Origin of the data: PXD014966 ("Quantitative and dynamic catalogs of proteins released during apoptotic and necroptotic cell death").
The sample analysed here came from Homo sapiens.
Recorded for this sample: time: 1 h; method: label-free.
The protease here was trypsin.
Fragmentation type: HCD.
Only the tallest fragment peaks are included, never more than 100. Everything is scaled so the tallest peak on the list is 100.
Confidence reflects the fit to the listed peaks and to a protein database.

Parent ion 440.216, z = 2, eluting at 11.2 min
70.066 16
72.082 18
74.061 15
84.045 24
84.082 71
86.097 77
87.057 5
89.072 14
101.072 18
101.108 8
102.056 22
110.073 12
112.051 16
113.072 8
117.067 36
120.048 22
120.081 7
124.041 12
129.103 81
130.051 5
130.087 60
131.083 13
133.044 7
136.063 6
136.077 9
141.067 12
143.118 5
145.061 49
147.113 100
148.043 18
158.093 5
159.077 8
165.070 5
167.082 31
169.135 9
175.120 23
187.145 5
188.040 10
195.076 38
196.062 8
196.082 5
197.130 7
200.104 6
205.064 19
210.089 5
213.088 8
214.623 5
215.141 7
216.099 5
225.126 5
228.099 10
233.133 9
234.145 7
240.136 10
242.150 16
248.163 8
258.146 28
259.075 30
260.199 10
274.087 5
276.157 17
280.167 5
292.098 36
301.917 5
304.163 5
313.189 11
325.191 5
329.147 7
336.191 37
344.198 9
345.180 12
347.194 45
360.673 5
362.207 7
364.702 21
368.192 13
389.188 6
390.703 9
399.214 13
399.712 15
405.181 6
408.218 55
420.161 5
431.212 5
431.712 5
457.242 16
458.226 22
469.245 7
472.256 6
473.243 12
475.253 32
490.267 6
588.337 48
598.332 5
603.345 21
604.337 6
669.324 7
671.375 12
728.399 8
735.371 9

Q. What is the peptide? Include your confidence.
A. SGM[+15.9949]LQAEK
Confidence in the match: very high

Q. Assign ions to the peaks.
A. 147.11 y1, 276.16 y2, 347.19 y3, 475.25 y4, 588.34 y5, 735.37 y6, 368.19 y6++, 145.06 b2, 292.10 b3, 405.18 b4, 129.10 y1-H2O, 130.09 y1-NH3, 258.15 y2-H2O, 457.24 y4-H2O, 458.23 y4-NH3, 671.38 y6-CH4SO, 336.19 y6-CH4SO++, 728.40 y7-CH4SO, 228.10 b3-CH4SO, 274.09 b3-H2O, 469.25 b5-CH4SO, 669.32 b7-CH4SO, 117.07 a2, 408.22 p-CH4SO++, 431.21 p-H2O++, 313.19 int(LQA), 329.15 int(QAE), 389.19 int(M[+15.9949]LQ), 84.05 imm(E-H2O), 84.08 imm(K-NH3), 86.10 imm(L/I), 101.07 imm(Q), 101.11 imm(K), 102.06 imm(E), 431.71 p-H2O++ isotope

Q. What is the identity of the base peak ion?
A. m/z 147.113, ion y1, the last residue (K), charge 1+.

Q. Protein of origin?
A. Nucleoprotein TPR (TPR, P12270), residues 1318 to 1325.

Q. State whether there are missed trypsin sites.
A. No missed cleavages.